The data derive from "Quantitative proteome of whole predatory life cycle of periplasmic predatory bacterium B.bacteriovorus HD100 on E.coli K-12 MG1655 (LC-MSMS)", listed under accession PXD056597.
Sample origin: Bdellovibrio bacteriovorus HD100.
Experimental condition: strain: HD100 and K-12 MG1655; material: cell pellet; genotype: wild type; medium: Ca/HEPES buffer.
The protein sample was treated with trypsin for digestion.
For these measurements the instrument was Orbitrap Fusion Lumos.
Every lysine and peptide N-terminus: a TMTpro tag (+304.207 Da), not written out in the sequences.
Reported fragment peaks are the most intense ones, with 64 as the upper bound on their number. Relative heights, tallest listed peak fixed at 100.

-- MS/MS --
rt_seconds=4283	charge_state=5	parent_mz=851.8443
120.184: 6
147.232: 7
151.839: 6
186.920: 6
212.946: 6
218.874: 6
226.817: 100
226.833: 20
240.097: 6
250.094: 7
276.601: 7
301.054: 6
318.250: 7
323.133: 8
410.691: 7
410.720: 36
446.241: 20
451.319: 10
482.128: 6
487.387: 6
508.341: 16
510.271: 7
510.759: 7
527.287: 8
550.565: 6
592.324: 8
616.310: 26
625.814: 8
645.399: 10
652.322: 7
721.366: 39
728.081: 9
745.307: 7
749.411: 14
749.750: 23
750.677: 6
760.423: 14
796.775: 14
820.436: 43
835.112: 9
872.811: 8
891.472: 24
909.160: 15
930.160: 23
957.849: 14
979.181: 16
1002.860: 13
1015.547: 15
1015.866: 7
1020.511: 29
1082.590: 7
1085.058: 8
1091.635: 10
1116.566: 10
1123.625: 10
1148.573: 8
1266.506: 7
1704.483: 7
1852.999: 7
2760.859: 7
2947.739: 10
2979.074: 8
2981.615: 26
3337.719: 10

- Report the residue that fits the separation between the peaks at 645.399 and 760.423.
  Spacing 115.024 -> aspartate (D), residue mass 115.027.

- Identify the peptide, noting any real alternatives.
  TADEVAEQTAFGDLDAAPVTRPPVVTVM[+15.9949]GHVDHGK
P(correct): 99%
Next best: none close

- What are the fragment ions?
  451.319  y1
508.341  y2
645.399  y3
760.423  y4
527.287  y7++
1123.625  y18++
749.411  y18+++
796.775  y20+++
835.112  y21+++
872.811  y22+++
930.160  y24+++
979.181  y25+++
1002.860  y26+++
592.324  b3
721.366  b4
820.436  b5
891.472  b6
1020.511  b7
1148.573  b8
749.750  y18+++ isotope

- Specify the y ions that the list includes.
  y1, y2, y3, y4, y7, y18, y20, y21, y22, y24, y25 and y26.

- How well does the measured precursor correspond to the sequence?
  The computed m/z is 851.8448; the error is therefore -0.6 ppm.